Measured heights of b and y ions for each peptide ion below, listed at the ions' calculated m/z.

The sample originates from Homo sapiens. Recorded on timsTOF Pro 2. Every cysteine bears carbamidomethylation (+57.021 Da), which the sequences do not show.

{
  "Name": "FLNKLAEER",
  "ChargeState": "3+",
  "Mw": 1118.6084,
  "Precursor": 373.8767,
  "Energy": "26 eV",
  "peak_list": {"859.463": [100, "y7"], "304.162": [98, "y2"], "504.241": [93, "y4"], "433.204": [62, "y3"], "617.325": [61, "y5"], "745.420": [39, "y6"]}
}

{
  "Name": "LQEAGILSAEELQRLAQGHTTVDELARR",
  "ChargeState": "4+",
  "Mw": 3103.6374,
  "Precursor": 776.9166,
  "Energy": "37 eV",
  "peak_list": {"1295.659": [100, "b24(2+)"], "1190.620": [63, "y21(2+)"], "499.251": [61, "b5"], "783.921": [61, "y14(2+)"], "1247.162": [61, "y22(2+)"], "644.384": [55, "y5"], "371.193": [32, "b3"], "612.335": [29, "b6"]}
}

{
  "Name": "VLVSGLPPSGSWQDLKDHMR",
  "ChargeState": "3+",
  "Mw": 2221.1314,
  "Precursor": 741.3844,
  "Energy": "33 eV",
  "peak_list": {"827.394": [100, "y14(2+)"], "569.366": [59, "b6"], "883.936": [57, "y15(2+)"], "778.867": [50, "y13(2+)"], "666.419": [48, "b7"], "799.424": [46, "y6"], "955.963": [46, "y17(2+)"], "213.160": [39, "b2"], "912.447": [38, "y16(2+)"], "1005.497": [37, "y18(2+)"], "558.245": [35, "y4"], "686.340": [34, "y5"], "914.451": [33, "y7"], "686.825": [33, "y11(2+)"], "1556.727": [21, "y13"], "312.228": [19, "b3"], "443.218": [19, "y3"], "1459.675": [19, "y12"], "399.260": [18, "b4"], "456.282": [18, "b5"], "1653.780": [17, "y14"], "1062.039": [10, "y19(2+)"], "1315.621": [9, "y10"], "730.341": [8, "y12(2+)"], "1042.510": [8, "y8"]}
}

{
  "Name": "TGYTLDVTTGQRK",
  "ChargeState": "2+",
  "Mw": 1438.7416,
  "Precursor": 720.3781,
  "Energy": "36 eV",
  "peak_list": {"904.485": [100, "y8"], "690.389": [98, "y6"], "789.458": [60, "y7"], "423.187": [52, "b4"], "1017.569": [46, "y9"], "488.294": [44, "y4"], "651.298": [36, "b6"], "1118.616": [34, "y10"], "750.367": [34, "b7"], "536.271": [28, "b5"], "589.342": [28, "y5"], "322.140": [26, "b3"], "952.462": [13, "b9"], "1281.680": [7, "y11"], "303.214": [7, "y2"], "431.272": [4, "y3"], "1137.542": [3, "b11"]}
}

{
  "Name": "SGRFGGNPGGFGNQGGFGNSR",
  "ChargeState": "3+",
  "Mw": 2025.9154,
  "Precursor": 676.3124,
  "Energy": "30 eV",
  "peak_list": {"676.311": [100, "y14(2+)"], "676.316": [71, "b7"], "411.696": [60, "y8(2+)"], "433.215": [55, "y4"], "694.327": [45, "y7"], "1205.545": [40, "b13"], "570.763": [38, "y11(2+)"], "822.385": [37, "y8"], "637.305": [34, "y6"], "415.699": [32, "b9(2+)"], "497.228": [32, "y10(2+)"], "517.744": [31, "b11(2+)"], "387.188": [30, "b8(2+)"], "887.412": [30, "b10"], "797.861": [29, "b17(2+)"], "993.450": [28, "y10"], "546.255": [26, "b12(2+)"], "301.162": [25, "b3"], "444.210": [22, "b10(2+)"], "695.816": [20, "b15(2+)"], "468.718": [19, "y9(2+)"], "448.230": [18, "b4"], "830.390": [17, "b9"], "1197.540": [17, "y12"], "627.784": [16, "y13(2+)"], "667.305": [15, "b14(2+)"], "1091.502": [15, "b12"], "1351.614": [14, "y14"], "580.284": [14, "y5"], "1034.480": [12, "b11"], "505.252": [9, "b5"], "936.428": [8, "y9"], "1254.561": [7, "y13"], "733.332": [6, "y15(2+)"], "1140.518": [6, "y11"]}
}

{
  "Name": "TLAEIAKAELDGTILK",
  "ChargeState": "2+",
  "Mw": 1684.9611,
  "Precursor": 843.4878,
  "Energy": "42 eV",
  "peak_list": {"415.219": [100, "b4"], "531.350": [99, "y5"], "1087.636": [70, "y10"], "959.541": [47, "y9"], "1158.673": [46, "y11"], "646.377": [45, "y6"], "260.197": [34, "y2"], "286.176": [34, "b3"], "1471.837": [32, "y14"], "528.303": [29, "b5"], "927.515": [27, "b9"], "759.461": [26, "y7"], "727.435": [24, "b7"], "888.504": [24, "y8"], "215.139": [23, "b2"], "373.281": [17, "y3"], "1271.757": [14, "y12"], "798.472": [13, "b8"], "1155.626": [12, "b11"], "1040.599": [11, "b10"], "1400.800": [11, "y13"], "1313.695": [7, "b13"], "474.329": [5, "y4"], "599.340": [5, "b6"], "1212.647": [5, "b12"]}
}

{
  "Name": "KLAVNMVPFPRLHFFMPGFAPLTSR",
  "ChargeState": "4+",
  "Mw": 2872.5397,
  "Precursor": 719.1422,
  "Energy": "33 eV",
  "peak_list": {"627.363": [100, "b11(2+)"], "473.261": [92, "y9(2+)"], "573.336": [88, "y5"], "538.781": [74, "y10(2+)"], "644.373": [67, "y6"], "329.191": [60, "b6(2+)"], "657.375": [60, "b6"], "945.515": [54, "y9"], "313.223": [53, "b3"], "752.435": [48, "b13(2+)"], "1151.113": [46, "b20(2+)"], "363.199": [45, "y3"], "756.444": [40, "b7"], "899.503": [36, "b15(2+)"], "791.441": [31, "y7"], "848.462": [28, "y8"], "427.252": [27, "b8(2+)"], "1059.559": [27, "y18(2+)"], "1011.033": [26, "y17(2+)"], "1042.060": [26, "b18(2+)"], "287.171": [24, "y5(2+)"], "965.023": [24, "b16(2+)"], "1223.624": [24, "y11"], "412.292": [22, "b4"], "825.969": [12, "b14(2+)"], "1076.556": [12, "y10"], "476.283": [11, "y4"], "1115.594": [11, "b19(2+)"]}
}

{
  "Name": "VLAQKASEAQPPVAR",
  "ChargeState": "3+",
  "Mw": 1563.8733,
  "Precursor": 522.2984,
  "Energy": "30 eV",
  "peak_list": {"539.330": [100, "y5"], "562.309": [37, "b11(2+)"], "442.277": [22, "y4"], "611.388": [21, "b6"], "270.169": [16, "y5(2+)"], "540.350": [14, "b5"], "660.370": [12, "b13(2+)"], "867.468": [9, "y8"], "641.349": [9, "y12(2+)"], "246.156": [8, "y2"], "667.389": [8, "y6"], "738.426": [8, "y7"], "345.224": [7, "y3"], "412.255": [7, "b4"], "1026.558": [4, "b10"], "577.320": [4, "y11(2+)"], "954.500": [4, "y9"], "733.410": [3, "y14(2+)"], "898.499": [3, "b9"], "1153.632": [3, "y11"]}
}

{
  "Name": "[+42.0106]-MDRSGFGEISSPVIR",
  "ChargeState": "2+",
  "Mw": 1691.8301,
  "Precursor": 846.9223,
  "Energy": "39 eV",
  "peak_list": {"1209.521": [100, "b11"], "571.356": [93, "y5"], "484.324": [67, "y4"], "1035.456": [66, "b9"], "1161.626": [60, "y11"], "922.372": [57, "b8"], "532.218": [53, "b4"], "445.186": [43, "b3"], "771.472": [41, "y7"], "1248.658": [40, "y12"], "658.388": [36, "y6"], "957.536": [34, "y9"], "1518.726": [14, "b14"]}
}

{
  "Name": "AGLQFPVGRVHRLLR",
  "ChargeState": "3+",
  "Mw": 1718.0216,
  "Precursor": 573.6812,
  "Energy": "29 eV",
  "peak_list": {"503.823": [100, "y8(2+)"], "601.883": [69, "y10(2+)"], "475.312": [43, "y7(2+)"], "675.417": [31, "y11(2+)"], "739.447": [31, "y12(2+)"], "401.287": [27, "y3"], "795.989": [27, "y13(2+)"], "772.962": [21, "b14(2+)"], "370.208": [17, "b4"], "713.398": [13, "b7"], "659.878": [7, "b12(2+)"], "242.150": [6, "b3"], "553.357": [6, "y9(2+)"], "824.500": [6, "y14(2+)"], "1162.648": [6, "b11"]}
}

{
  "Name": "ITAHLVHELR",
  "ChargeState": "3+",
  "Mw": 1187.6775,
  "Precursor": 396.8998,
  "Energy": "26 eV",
  "peak_list": {"554.305": [100, "y4"], "653.373": [38, "y5"], "538.304": [32, "y9(2+)"], "452.262": [31, "y7(2+)"], "766.457": [31, "y6"], "288.203": [27, "y2"], "487.780": [22, "y8(2+)"], "423.235": [19, "b4"], "417.246": [17, "y3"], "903.516": [10, "y7"], "536.319": [6, "b5"]}
}

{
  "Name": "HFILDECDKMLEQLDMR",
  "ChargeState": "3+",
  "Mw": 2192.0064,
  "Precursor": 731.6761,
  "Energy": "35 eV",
  "peak_list": {"306.159": [100, "y2"], "841.863": [44, "y13(2+)"], "719.828": [40, "y11(2+)"], "645.286": [39, "b10(2+)"], "791.372": [39, "y6"], "662.329": [37, "y5"], "954.947": [36, "y15(2+)"], "944.434": [35, "b15(2+)"], "898.405": [33, "y14(2+)"], "285.135": [32, "b2"], "582.299": [32, "y9(2+)"], "639.813": [31, "y10(2+)"], "701.828": [31, "b11(2+)"], "1030.430": [31, "b8"], "904.456": [30, "y7"], "626.330": [26, "b5"], "398.219": [25, "b3"], "1028.481": [24, "y16(2+)"], "755.372": [23, "b6"], "518.252": [18, "y8(2+)"], "1163.591": [16, "y9"], "421.186": [15, "y3"], "534.270": [15, "y4"], "1035.496": [15, "y8"], "784.349": [14, "y12(2+)"], "511.303": [13, "b4"], "915.403": [7, "b7"], "1158.525": [7, "b9"], "1438.649": [7, "y11"]}
}

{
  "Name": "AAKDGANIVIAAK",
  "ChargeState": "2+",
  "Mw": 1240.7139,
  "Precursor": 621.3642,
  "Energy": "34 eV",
  "peak_list": {"402.271": [100, "y4"], "501.340": [79, "y5"], "386.203": [68, "b4"], "953.541": [51, "b10"], "856.525": [46, "y9"], "289.187": [42, "y3"], "741.389": [37, "b8"], "218.150": [36, "y2"], "514.262": [34, "b6"], "628.305": [33, "b7"], "1099.647": [33, "y11"], "971.552": [14, "y10"], "443.225": [13, "b5"], "840.457": [13, "b9"]}
}